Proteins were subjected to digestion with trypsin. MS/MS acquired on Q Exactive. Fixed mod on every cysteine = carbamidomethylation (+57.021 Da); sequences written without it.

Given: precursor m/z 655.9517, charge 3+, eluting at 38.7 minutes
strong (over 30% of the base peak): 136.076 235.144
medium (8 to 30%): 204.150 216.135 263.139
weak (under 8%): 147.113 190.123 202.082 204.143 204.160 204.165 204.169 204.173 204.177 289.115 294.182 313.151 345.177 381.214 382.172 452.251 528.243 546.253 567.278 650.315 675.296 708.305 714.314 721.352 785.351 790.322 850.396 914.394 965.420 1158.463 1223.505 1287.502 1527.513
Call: YVSNSKEEN(deam)EAM(ox)DASFK, good
PTMs: deamidation on N9 and oxidation on M12; Calculated mass: 1964.8310 Da; Precursor mass error: +1.2 ppm; Share of listed intensity explained: 87%; Backbone bonds with an ion: 12 of 16; Measured neutral mass: 1964.833 Da; Order not shown by the fragments: Y1-V2, S3-S5, E8-N9
What each peak is: 136.08 [Y immonium], 235.14 [a_2], 263.14 [b_2], 216.14 [internal SK], 202.08 [internal SN], 147.11 [y_1], 452.25 [y_4], 1287.50 [y_11], 294.18 [y_2], 381.21 [y_3], 567.28 [y_5], 1158.46 [y_10], 650.32 [y_6-CH4SO], 965.42 [y_9-CH4SO], 1223.51 [y_11-CH4SO], 785.35 [y_7], 714.31 [y_6], 721.35 [y_7-CH4SO], 850.40 [y_8-CH4SO], 345.18 [internal SKE], 289.12 [internal SNS], 708.31 [y_12^2+], 914.39 [y_8]